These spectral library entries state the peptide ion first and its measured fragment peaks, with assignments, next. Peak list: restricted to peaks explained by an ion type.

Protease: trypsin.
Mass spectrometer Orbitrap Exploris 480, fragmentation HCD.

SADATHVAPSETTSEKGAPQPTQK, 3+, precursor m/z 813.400
878.941 [100.0%] y17++
807.729 [75.5%] precursor-NH3+++
129.103 [72.2%] y1-H2O+
682.317 [64.6%] b7+
826.444 [64.1%] y8+
753.355 [62.1%] b8+
473.273 [60.0%] y4+
698.387 [50.5%] y6+
928.477 [50.5%] y18++
843.421 [48.5%] y16++
102.055 [47.4%] imm(E)
807.403 [43.2%] precursor-H2O+++
997.001 [38.3%] y19++
583.245 [38.3%] b6+
870.904 [36.9%] b18++
983.462 [31.8%] b20++
217.083 [25.3%] int(SE)
101.071 [23.0%] imm(Q)
954.547 [19.5%] y9+
1484.640 [19.4%] b15+
147.113 [19.1%] y1+
275.173 [18.6%] y2+
274.103 [18.4%] b3+
110.071 [18.4%] imm(H)
752.382 [18.1%] y7-NH3+
565.234 [16.8%] b6-H2O+
477.770 [16.3%] y9++
226.119 [16.1%] int(PQ)
1066.486 [15.2%] b11+
Match confidence: 99%

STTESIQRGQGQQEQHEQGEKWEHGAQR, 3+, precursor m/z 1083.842
1078.173 [100.0%] precursor-NH3+++
1077.844 [39.2%] precursor-H2O+++
1341.616 [17.4%] b23++
962.935 [16.2%] b17++
568.297 [14.7%] y5+
1026.971 [12.8%] b18++
883.412 [12.3%] y7+
796.370 [11.0%] y13++
1120.004 [10.9%] b20++
1184.042 [10.6%] b21++
1325.641 [9.5%] y11+
1197.593 [8.9%] y10+
431.235 [8.8%] y4+
1072.493 [8.7%] y18-H2O++
860.402 [8.5%] y14++
898.434 [7.8%] b16++
175.119 [7.3%] y1+
1011.501 [6.6%] y8+
1538.209 [6.6%] b27++
697.341 [6.0%] y6+
1410.149 [5.8%] b24++
1081.510 [5.7%] y18++
727.844 [5.4%] y12++
1454.680 [5.1%] y12+
1658.774 [5.0%] b15+
663.319 [4.2%] y11++
1174.043 [4.1%] y20++
1055.478 [4.1%] b19++
851.895 [3.7%] y14-NH3++
924.921 [3.6%] y15++
903.456 [3.6%] b8+
1252.100 [3.2%] y21++
1088.523 [3.0%] b10+
1273.622 [2.7%] b12+
851.400 [2.7%] y14-H2O++
1307.585 [2.6%] y22-NH3++
Match confidence: 99%